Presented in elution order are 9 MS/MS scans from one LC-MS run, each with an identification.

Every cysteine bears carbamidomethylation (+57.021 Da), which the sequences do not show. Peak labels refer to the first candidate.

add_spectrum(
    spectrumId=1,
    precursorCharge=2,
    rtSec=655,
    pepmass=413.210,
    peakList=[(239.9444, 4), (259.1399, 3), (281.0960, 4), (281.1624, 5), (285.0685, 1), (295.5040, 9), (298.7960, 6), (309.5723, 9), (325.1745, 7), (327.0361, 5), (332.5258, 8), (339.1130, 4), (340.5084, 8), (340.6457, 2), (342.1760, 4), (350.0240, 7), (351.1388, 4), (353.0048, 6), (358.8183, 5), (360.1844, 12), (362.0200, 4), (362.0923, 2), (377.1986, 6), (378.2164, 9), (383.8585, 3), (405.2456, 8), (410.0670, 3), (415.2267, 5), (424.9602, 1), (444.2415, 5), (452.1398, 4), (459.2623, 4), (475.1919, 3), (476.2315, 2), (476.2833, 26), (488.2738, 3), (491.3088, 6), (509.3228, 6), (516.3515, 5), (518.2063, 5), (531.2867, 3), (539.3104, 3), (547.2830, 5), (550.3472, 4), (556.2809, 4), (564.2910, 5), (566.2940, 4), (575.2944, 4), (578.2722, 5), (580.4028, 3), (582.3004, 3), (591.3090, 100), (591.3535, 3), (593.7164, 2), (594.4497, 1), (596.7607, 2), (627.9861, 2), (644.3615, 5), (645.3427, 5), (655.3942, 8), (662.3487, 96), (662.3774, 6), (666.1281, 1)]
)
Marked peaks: 476.2833 [y4]; 591.3090 [y5]; 662.3487 [y6]; 259.1399 [y2-NH3]; 360.1844 [y3-NH3]; 459.2623 [y4-NH3]
Best match: YADVTTR
Confidence in the match: 90%
Matched intensity: 48%
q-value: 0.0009

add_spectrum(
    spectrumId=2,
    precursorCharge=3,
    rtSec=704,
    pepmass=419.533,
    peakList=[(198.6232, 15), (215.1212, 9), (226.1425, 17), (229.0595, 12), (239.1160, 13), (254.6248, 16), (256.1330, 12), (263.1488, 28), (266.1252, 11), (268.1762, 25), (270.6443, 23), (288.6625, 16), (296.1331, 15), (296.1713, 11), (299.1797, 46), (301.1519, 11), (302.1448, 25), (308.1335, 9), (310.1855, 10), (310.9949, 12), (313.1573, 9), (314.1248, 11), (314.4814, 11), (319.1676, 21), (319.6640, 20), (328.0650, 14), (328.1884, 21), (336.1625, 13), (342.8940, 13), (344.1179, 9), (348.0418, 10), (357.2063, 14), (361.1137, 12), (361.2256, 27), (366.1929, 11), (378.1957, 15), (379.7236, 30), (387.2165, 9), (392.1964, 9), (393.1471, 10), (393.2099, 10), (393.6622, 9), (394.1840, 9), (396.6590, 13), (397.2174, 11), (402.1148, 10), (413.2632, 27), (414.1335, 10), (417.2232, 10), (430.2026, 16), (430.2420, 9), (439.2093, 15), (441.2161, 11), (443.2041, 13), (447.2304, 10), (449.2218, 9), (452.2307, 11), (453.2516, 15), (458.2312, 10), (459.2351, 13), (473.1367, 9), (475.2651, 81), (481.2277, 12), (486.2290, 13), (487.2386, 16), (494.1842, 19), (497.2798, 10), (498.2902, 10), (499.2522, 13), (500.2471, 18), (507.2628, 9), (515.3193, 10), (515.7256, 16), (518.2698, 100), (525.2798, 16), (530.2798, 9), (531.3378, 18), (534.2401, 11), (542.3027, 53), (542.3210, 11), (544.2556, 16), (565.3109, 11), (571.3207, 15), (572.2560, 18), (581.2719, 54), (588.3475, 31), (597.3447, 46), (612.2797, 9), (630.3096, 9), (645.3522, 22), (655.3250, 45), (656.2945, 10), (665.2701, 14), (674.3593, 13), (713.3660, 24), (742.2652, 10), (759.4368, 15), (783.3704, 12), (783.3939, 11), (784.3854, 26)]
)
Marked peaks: 319.1676 [y3]; 447.2304 [y5]; 518.2698 [y6]; 655.3250 [y7]; 783.3939 [y9]; 392.1964 [y9^2+]; 572.2560 [y12^2+]; 302.1448 [y3-NH3]; 430.2026 [y5-NH3]
Best match: INMDAGHAGASGR
Confidence in the match: 90%
Matched intensity: 15%
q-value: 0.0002

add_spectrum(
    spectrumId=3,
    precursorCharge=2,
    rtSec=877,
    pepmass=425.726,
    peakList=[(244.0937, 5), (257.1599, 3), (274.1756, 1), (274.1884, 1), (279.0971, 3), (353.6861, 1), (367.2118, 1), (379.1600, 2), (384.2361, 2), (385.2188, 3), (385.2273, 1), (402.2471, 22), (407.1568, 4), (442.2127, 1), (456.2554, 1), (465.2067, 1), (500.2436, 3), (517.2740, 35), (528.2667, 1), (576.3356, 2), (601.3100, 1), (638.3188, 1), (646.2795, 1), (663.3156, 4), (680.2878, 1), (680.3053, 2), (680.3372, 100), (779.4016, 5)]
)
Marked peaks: 274.1884 [y2]; 402.2471 [y3]; 517.2740 [y4]; 680.3372 [y5]; 779.4016 [y6]; 257.1599 [y2-NH3]; 384.2361 [y3-H2O]; 385.2188 [y3-NH3]; 500.2436 [y4-NH3]; 663.3156 [y5-NH3]; 244.0937 [internal DQ]; 279.0971 [internal YD]; 407.1568 [internal YDQ]
Best match: AVYDQVR
Confidence in the match: 99%
Matched intensity: 91%
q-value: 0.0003

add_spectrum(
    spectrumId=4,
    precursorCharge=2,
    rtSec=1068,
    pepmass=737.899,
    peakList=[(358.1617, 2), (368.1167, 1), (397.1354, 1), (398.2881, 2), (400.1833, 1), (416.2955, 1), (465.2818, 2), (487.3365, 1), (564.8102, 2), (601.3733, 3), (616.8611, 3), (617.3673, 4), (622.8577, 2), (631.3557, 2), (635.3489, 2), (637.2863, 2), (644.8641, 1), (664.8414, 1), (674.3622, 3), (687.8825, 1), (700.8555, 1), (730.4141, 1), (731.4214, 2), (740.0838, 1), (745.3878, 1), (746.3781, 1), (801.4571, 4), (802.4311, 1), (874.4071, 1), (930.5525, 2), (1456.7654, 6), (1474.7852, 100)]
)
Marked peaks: 416.2955 [y3]; 487.3365 [y4]; 601.3733 [y5]; 730.4141 [y6]; 801.4571 [y7]; 465.2818 [y8^2+]; 874.4071 [b8]; 664.8414 [b12^2+]; 398.2881 [y3-H2O]; 635.3489 [y11-NH3^2+]; 1474.7852 [prec]
Best match: TSLDEKAENALRK
Confidence in the match: 90%
Matched intensity: 74%
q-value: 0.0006

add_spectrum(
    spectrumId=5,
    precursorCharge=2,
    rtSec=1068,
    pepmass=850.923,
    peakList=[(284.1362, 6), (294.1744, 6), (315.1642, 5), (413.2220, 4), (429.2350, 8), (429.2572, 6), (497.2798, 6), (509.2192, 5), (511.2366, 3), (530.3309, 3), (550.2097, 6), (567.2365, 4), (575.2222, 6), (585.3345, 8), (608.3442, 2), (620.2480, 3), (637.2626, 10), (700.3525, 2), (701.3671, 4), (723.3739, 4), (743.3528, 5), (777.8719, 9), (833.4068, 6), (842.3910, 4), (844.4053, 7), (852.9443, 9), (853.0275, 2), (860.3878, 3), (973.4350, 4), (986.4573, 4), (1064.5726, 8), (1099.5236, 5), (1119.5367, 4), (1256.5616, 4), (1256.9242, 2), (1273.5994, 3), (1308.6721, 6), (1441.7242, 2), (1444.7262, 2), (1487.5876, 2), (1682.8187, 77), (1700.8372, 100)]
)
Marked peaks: 585.3345 [y6]; 700.3525 [y7]; 1064.5726 [y11]; 1444.7262 [y15]; 637.2626 [b6]; 777.8719 [b16^2+]; 315.1642 [y3-NH3]; 620.2480 [b6-NH3]; 1700.8372 [prec]
Best match: QQHGDAPGPLDGVPANK
Confidence in the match: 90%
Matched intensity: 40%
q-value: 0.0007

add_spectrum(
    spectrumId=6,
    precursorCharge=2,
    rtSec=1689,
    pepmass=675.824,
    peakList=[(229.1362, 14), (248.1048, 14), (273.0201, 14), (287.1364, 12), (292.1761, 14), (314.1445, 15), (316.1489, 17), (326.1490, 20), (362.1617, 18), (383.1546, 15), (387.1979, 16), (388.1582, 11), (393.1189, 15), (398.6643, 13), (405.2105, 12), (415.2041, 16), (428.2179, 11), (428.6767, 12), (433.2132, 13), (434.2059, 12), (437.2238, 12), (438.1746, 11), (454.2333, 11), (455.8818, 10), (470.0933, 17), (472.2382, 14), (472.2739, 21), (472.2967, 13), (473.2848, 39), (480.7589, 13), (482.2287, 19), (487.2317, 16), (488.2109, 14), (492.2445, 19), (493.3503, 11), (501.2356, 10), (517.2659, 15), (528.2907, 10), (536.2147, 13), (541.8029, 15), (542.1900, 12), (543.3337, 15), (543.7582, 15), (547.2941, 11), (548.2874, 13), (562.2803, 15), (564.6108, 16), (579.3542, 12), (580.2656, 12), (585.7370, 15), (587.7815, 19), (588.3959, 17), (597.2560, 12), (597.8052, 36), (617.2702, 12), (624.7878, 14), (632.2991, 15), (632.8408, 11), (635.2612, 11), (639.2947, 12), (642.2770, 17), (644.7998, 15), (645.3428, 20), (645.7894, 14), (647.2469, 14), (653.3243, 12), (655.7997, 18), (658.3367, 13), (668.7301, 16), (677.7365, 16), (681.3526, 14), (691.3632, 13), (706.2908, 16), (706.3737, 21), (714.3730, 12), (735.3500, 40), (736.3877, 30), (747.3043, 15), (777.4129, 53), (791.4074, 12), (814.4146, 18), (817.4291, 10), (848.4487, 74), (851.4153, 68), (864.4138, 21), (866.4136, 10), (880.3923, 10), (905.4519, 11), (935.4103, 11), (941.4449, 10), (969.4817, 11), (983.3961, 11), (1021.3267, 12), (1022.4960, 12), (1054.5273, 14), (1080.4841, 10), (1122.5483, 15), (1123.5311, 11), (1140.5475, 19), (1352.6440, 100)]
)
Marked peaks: 472.2739 [y4]; 736.3877 [y6]; 851.4153 [y7]; 1122.5483 [y10]; 383.1546 [b4-H2O]; 482.2287 [b5-H2O]; 597.2560 [b6-H2O]; 316.1489 [a3]
Best match: EVDGVDYTPDIK
Confidence in the match: 90%
Matched intensity: 11%
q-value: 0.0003
Likely co-fragmented peptide: VIYQAALTDTTR, 2+, precursor 676.36. Ions: 492.2445 [y4]; 706.3737 [y6]; 777.4129 [y7]; 848.4487 [y8]

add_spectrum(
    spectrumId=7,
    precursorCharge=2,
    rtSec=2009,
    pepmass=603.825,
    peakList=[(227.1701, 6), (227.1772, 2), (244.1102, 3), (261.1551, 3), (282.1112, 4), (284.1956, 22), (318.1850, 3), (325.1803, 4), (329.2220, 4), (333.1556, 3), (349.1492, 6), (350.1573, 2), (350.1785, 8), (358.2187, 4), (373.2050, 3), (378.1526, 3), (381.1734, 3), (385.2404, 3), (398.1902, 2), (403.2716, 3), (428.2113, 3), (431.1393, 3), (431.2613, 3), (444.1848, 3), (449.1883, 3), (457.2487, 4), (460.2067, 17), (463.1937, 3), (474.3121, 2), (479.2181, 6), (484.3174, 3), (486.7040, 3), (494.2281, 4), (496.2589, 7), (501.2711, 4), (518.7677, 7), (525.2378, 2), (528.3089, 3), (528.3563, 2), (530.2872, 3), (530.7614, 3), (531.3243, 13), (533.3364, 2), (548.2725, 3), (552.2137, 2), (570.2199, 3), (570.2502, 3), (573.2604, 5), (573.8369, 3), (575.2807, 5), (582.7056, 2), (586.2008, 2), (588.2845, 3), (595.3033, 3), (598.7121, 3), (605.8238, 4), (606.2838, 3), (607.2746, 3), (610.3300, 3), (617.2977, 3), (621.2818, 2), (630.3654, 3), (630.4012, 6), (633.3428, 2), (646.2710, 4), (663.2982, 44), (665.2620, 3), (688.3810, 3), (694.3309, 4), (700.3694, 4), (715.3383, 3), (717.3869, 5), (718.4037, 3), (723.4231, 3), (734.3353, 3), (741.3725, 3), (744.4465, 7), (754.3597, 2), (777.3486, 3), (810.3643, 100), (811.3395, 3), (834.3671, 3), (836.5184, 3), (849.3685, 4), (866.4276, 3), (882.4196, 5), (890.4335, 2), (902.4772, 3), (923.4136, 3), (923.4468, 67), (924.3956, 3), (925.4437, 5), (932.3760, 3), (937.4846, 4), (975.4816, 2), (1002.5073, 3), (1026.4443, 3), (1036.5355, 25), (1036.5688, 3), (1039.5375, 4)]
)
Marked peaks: 606.2838 [y5]; 663.2982 [y6]; 810.3643 [y7]; 923.4468 [y8]; 1036.5355 [y9]; 518.7677 [y9^2+]; 284.1956 [b3]; 460.2067 [y4-H2O]; 646.2710 [y6-NH3]; 595.3033 [prec-NH3^2+]; 227.1772 [internal IL]; 333.1556 [internal FGQ]
Best match: AVILFGQESDK
Confidence in the match: 99%
Matched intensity: 49%
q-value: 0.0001

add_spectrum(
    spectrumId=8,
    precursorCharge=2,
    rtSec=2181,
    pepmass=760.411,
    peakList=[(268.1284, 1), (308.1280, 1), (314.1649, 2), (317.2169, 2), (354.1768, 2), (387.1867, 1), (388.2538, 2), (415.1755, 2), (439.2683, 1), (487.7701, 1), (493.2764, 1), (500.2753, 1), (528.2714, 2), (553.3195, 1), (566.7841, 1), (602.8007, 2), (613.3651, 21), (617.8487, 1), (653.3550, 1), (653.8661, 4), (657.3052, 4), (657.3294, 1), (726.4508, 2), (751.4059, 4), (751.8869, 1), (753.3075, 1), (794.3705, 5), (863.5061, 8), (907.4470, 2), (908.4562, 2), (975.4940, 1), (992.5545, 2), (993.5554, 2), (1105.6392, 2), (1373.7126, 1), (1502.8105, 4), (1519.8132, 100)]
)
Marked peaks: 317.2169 [y3]; 388.2538 [y4]; 613.3651 [y7]; 726.4508 [y8]; 863.5061 [y9]; 992.5545 [y10]; 1105.6392 [y11]; 553.3195 [y11^2+]; 617.8487 [y12^2+]; 653.3550 [y13^2+]; 415.1755 [b4]; 528.2714 [b5]; 657.3052 [b6]; 794.3705 [b7]; 907.4470 [b8]; 566.7841 [b11^2+]; 1373.7126 [b14]; 487.7701 [y10-H2O^2+]; 268.1284 [b3-H2O]; 387.1867 [a4]; 751.4059 [prec-H2O^2+]; 751.8869 [prec-NH3^2+]; 1519.8132 [prec]; 354.1768 [internal PGAAG]; 493.2764 [internal LEHL]; 993.5554 [y10 M+1]
Best match: DVAELEHLPGAAGIK
Confidence in the match: 99%
Matched intensity: 88%
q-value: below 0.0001

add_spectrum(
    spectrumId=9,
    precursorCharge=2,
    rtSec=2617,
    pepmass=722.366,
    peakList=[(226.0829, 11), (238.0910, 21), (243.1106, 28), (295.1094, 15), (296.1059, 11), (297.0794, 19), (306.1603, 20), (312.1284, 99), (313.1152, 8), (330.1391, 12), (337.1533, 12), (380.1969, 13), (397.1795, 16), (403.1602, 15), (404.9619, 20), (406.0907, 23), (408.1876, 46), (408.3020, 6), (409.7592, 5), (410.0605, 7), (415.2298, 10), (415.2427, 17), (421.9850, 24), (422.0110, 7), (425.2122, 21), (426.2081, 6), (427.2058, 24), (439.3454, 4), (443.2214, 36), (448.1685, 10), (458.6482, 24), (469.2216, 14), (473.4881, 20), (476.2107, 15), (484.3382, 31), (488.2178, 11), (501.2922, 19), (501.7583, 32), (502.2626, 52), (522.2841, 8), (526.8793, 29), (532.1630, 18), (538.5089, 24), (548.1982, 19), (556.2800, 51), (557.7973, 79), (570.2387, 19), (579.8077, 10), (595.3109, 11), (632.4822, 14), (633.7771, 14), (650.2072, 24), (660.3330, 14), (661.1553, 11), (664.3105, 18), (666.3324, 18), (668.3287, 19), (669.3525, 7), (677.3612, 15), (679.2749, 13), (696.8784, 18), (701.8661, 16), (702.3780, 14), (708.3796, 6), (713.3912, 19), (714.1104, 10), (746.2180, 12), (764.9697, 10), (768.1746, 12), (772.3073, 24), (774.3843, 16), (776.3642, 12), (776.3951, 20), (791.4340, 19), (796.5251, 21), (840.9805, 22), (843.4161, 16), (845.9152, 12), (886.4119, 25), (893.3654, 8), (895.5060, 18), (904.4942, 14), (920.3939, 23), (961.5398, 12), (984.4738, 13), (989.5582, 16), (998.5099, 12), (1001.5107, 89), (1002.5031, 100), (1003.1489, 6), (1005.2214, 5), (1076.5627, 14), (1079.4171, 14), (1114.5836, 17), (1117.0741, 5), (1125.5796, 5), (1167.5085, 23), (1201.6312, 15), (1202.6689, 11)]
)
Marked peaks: 776.3951 [y6]; 1001.5107 [y9]; 1114.5836 [y10]; 557.7973 [y10^2+]; 1201.6312 [y11]; 243.1106 [b3]; 330.1391 [b4]; 443.2214 [b5]; 668.3287 [b8]; 984.4738 [y9-NH3]; 226.0829 [b3-NH3]; 312.1284 [b4-H2O]; 313.1152 [b4-NH3]; 425.2122 [b5-H2O]; 415.2298 [a5]
Best match: GNASLPGALEEMVR
Confidence in the match: 90%
Matched intensity: 25%
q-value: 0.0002

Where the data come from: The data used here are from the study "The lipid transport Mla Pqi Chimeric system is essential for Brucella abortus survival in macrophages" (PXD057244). Taxonomy: Brucella abortus. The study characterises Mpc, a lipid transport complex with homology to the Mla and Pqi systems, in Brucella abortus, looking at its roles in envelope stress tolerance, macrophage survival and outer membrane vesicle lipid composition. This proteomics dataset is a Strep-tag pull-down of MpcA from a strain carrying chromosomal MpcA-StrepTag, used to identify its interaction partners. Experimental condition: material: cell lysate; extract: Strep-tag affinity pull-down of MpcA (MagStrep XT beads). Proteins were subjected to digestion with trypsin. Which instrument? timsTOF Pro.